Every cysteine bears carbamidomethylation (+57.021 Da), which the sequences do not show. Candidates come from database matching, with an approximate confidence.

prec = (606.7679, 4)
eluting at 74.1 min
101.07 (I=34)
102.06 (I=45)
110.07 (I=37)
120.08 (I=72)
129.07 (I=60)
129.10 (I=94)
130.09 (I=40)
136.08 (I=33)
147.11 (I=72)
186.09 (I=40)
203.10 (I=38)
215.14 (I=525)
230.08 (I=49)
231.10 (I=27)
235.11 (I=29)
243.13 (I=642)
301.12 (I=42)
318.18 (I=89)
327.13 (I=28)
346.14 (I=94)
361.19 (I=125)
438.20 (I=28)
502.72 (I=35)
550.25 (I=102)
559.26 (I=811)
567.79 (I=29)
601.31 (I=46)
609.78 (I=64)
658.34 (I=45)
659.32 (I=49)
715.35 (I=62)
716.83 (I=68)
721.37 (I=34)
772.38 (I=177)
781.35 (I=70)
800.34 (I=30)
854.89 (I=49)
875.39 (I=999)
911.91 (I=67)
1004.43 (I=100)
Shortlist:
1. AGGDATENFEDVGHSTDAREMSK (confidence 0.99)
Modifications: none | Formula: C97H150N30O41S | Error: +5.3 ppm | Intensity explained: 21% | Source protein: Cytochrome b5 (CYB5A, P00167) | Location: 55-77 | Species: Homo sapiens
Peak annotations: 101.07 a2+, 102.06 Imm-E, 110.07 Imm-H, 120.08 Imm-F, 129.07 b2+, 129.10 y1-H2O+, 130.09 y1-NH3+, 147.11 y1+, 186.09 b3+, 301.12 b4+, 361.19 y6++, 609.78 y11++, 659.32 y12++, 716.83 y13++, 721.37 y6+, 781.35 y14++, 854.89 y15++, 911.91 y16++

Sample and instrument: Species of origin: Homo sapiens. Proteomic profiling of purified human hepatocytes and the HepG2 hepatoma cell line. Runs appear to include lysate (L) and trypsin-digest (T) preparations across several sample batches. Sample conditions: method: Q Exactive, LC-MS/MS. Fragment ions were generated by HCD.